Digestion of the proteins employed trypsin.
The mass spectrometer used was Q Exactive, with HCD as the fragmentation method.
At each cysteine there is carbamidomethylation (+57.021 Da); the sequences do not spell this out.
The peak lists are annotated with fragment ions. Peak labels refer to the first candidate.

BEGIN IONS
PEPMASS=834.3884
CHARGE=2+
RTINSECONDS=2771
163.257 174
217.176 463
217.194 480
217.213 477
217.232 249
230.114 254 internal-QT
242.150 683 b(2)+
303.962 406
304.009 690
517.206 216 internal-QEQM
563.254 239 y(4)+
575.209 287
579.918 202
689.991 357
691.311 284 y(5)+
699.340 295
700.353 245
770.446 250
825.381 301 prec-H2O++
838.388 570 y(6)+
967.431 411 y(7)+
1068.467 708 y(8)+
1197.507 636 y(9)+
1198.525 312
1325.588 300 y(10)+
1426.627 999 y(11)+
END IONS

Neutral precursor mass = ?
From (m/z − 1.00728) × 2 we get 1666.762 Da.

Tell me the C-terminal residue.
R, that is, arginine.

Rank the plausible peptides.
LQTQETEFQEQMR
Match confidence: 99%
Not ruled out: none

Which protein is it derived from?
Golgin A4 (GOLGA4, A0A3Q1N365), residues 548 to 560.

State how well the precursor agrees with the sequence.
Calculated m/z: 834.3883; error: +0.1 ppm.